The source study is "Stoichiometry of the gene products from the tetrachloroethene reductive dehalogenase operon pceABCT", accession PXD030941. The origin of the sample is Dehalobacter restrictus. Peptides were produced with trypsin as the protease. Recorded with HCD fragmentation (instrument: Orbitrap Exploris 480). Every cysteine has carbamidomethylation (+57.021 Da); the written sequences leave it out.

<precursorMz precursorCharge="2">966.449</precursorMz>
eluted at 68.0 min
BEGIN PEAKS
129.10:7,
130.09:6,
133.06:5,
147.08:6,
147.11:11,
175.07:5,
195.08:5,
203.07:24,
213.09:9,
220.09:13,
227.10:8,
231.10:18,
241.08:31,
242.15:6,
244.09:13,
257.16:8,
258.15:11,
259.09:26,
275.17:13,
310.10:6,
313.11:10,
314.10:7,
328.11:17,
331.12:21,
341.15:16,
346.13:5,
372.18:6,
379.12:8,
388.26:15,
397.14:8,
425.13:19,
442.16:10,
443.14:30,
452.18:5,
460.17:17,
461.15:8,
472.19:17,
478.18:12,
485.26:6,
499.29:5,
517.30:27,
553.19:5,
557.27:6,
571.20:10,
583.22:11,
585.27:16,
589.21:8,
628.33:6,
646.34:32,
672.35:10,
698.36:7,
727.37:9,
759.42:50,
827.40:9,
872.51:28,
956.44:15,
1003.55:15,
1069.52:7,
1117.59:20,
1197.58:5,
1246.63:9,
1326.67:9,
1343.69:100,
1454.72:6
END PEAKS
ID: EESDQPENMILEELQK (prob. 99%)
Calculated monoisotopic mass: 1930.8830 Da
Matched intensity: 81%
From protein: Protein GrpE (grpE, A0A857DHN0)
Residues: 158-173
Observed mass: 1930.883 Da
Order not shown by the fragments: none
Assignments: y(1)-H2O at 129.10 | y(1)-NH3 at 130.09 | y(1) at 147.11 | internal SD-CO at 175.07 | internal SD at 203.07 | internal PE at 227.10 | a(2) at 231.10 | b(2)-H2O at 241.08 | internal LQ at 242.15 | internal DQ at 244.09 | y(2)-H2O at 257.16 | y(2)-NH3 at 258.15 | b(2) at 259.09 | y(2) at 275.17 | internal SDQ-H2O at 313.11 | b(3)-H2O at 328.11 | internal SDQ at 331.12 | internal DQP at 341.15 | b(3) at 346.13 | internal LEE at 372.18 | y(3) at 388.26 | b(4)-H2O at 443.14 | internal ESDQ at 460.17 | b(4) at 461.15 | internal PENM at 472.19 | internal ILEE at 485.26 | y(4)-H2O at 499.29 | y(4) at 517.30 | b(5)-H2O at 571.20 | internal PENMI at 585.27 | b(5) at 589.21 | y(5)-H2O at 628.33 | y(5) at 646.34 | y(11) 2+ at 672.35 | internal PENMIL at 698.36 | y(12)-H2O 2+ at 727.37 | y(6) at 759.42 | y(7) at 872.51 | y(8) at 1003.55 | y(9) at 1117.59 | y(10) at 1246.63 | y(11)-NH3 at 1326.67 | y(11) at 1343.69 | y(12)-NH3 at 1454.72